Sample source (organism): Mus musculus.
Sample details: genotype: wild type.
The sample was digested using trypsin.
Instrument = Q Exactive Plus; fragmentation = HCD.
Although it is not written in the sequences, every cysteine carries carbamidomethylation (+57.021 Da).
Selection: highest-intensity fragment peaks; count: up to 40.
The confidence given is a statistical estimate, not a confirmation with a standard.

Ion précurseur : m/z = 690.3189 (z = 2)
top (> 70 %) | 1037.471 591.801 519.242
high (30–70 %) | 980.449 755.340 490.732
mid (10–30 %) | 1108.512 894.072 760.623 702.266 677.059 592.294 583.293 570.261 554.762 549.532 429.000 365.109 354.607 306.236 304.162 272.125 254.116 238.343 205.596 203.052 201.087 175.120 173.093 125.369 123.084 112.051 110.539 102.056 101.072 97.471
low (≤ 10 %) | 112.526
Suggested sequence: EAAAGPQGQHEER, 0.99
Mods: none; Calculated mass: 1378.6226 Da; Intensity explained: 60%; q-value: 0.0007; Source protein: Microtubule-associated protein 1S (Map1s, Q8C052); Taxon: Mus musculus; Neutral mass: 1378.623 Da
Marked peaks:
101.07,immonium Q
102.06,a1
173.09,a2
175.12,y1
201.09,b2
254.12,b3-H2O
272.13,b3
304.16,y2
490.73,y8^2
519.24,y9^2
554.76,y10^2
570.26,y4
755.34,y6
980.45,y8
1037.47,y9
1108.51,y10